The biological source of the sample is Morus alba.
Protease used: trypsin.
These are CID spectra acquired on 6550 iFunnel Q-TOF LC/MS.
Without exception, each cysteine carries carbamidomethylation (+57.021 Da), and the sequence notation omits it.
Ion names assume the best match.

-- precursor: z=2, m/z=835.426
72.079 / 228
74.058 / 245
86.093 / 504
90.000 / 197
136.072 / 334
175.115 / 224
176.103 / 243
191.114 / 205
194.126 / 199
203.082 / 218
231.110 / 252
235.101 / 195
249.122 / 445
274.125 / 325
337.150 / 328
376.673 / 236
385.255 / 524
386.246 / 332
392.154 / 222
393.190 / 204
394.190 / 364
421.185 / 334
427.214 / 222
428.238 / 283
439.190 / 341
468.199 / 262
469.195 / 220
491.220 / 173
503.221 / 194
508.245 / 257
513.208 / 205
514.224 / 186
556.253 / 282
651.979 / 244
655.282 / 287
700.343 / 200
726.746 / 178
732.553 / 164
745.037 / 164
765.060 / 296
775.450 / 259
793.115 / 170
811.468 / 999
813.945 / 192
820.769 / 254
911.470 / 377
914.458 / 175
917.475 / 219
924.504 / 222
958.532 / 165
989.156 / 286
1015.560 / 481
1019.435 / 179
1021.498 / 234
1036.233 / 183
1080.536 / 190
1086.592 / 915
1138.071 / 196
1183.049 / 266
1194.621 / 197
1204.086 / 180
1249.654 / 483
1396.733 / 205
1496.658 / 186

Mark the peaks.
- y3 +PIR, 385.26
- y7, 811.47
- y8 +F, 958.53
- y9 +G, 1015.56
- y10 +A, 1086.59
- y11 +Y, 1249.65
- y12 +F, 1396.73
- b2 +MA, 203.08
- b3 +A, 274.13
- b4 +F, 421.19
- b6 +YA, 655.28
- imm(V), 72.08

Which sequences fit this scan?
MAAFYAGFPETVPIR
ID confidence: 99%
Other candidates: n/a

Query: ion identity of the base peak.
The peak at m/z 811.468 belongs to y7, i.e. the last 7 residues (PETVPIR), charge 1+.

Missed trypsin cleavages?
None present.

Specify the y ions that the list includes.
y3, y7, y8, y9, y10, y11 and y12.

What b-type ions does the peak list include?
b2, b3, b4 and b6.